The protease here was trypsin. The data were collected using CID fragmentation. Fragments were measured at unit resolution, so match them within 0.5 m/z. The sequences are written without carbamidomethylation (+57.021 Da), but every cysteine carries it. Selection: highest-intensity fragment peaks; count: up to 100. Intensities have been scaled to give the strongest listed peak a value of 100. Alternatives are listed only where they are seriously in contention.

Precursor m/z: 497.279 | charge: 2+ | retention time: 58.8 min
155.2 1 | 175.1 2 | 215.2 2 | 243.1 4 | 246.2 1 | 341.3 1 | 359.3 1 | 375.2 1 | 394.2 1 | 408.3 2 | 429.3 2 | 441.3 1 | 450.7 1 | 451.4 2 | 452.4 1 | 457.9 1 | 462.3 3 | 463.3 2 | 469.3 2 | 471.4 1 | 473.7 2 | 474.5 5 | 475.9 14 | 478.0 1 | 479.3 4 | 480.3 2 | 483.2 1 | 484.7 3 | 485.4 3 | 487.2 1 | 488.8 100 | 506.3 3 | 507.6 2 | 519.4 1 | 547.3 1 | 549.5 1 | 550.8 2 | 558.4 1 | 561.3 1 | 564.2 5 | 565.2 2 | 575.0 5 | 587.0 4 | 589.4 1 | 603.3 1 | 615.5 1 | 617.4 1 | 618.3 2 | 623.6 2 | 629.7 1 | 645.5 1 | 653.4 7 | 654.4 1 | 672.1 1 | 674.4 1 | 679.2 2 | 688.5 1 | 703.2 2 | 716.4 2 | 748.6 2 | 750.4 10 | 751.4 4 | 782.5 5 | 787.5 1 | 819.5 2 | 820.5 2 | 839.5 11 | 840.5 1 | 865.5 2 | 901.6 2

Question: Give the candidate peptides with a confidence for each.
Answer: (+26.02)-KGEFFIAR, probability 0.85

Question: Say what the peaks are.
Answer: 488.8 is parent-H2O^2+, 506.3 is y4, 653.4 is y5, 654.4 is y5 isotope, 782.5 is y6, 819.5 is b7, 839.5 is y7, 840.5 is y7 isotope

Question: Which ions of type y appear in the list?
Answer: y4, y5, y6 and y7.